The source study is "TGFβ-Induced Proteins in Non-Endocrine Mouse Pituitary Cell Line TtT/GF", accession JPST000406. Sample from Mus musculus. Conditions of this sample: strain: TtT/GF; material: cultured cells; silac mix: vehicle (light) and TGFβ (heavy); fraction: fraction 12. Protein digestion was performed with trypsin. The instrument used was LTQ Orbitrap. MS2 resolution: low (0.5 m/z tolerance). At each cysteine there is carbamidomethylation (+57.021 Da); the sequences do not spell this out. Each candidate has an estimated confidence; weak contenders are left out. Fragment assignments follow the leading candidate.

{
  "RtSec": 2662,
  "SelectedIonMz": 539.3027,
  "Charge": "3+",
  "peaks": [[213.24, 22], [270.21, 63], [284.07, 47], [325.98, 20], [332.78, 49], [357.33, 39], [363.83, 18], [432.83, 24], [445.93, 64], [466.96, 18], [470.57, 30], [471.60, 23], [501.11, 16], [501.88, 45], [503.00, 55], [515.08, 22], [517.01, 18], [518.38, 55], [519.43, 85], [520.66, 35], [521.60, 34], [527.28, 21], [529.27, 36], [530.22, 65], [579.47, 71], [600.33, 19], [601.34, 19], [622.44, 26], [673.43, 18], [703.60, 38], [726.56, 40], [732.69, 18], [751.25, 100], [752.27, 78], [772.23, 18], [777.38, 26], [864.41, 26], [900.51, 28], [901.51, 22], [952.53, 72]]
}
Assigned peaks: 332.78 b6++, 363.83 y6++, 445.93 b8++, 470.57 b4+, 501.88 y13+++, 519.43 b9++, 579.47 y5+, 622.44 y11++, 703.60 y12++, 726.56 y6+, 732.69 b13++, 952.53 y8+
Putative IDs:
* LPR[Label:13C(6)]PPPPEM[Oxidation]PESLK[Label:13C(6)] (secure)
Molecular formula: C60[13C]12H118N18O21S
Share of listed intensity explained: 36%
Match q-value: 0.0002
From protein: Solute carrier family 25 member 3 (Slc25a3, Q8VEM8)
Observed mass: 1614.886 Da
Order not shown by the fragments: P7-E8, P10-L13